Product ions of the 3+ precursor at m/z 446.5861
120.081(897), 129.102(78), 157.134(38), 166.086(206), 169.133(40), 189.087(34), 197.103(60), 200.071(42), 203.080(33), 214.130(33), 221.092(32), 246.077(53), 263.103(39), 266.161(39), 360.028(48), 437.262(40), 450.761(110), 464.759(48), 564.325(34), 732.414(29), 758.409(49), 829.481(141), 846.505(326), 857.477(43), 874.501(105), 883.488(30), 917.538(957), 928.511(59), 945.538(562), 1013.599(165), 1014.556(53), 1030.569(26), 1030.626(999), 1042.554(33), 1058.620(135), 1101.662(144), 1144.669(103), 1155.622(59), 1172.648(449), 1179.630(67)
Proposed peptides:
1. GRYGRKGVAINF - probable
Elemental formula: C60H96N20O15; Calculated monoisotopic mass: 1336.7364 Da; Precursor error: +0.1 ppm; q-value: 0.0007; Protein match: Eukaryotic initiation factor 4A-III (EIF4A3, P38919); Protein positions: 369-380; Neutral mass: 1336.736 Da; Stretches of unproven order: G1-R2, Y3-V8
Marked peaks: 120.081 immonium F | 166.086 y1 | 197.103 b2-NH3 | 214.130 b2 | 221.092 int YG | 263.103 y2-NH3 | 464.759 b9-NH3++ | 758.409 b7-NH3 | 846.505 a8 | 857.477 b8-NH3 | 874.501 b8 | 917.538 a9 | 928.511 b9-NH3 | 945.538 b9 | 1030.626 a10 | 1058.620 b10

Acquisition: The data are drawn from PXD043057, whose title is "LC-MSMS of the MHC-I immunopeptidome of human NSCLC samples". The specimen is from Homo sapiens. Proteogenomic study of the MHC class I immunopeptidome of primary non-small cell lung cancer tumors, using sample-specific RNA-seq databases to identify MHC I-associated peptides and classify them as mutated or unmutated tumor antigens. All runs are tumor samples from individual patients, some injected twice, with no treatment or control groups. Sample conditions: material: lung tumor tissue; clinical group: non-small cell lung carcinoma; extract: MHC class I immunoprecipitation (W6/32), eluted peptides. Note that the peptides were measured with no protease digestion. The mass spectrometer used for acquisition was orbitrap.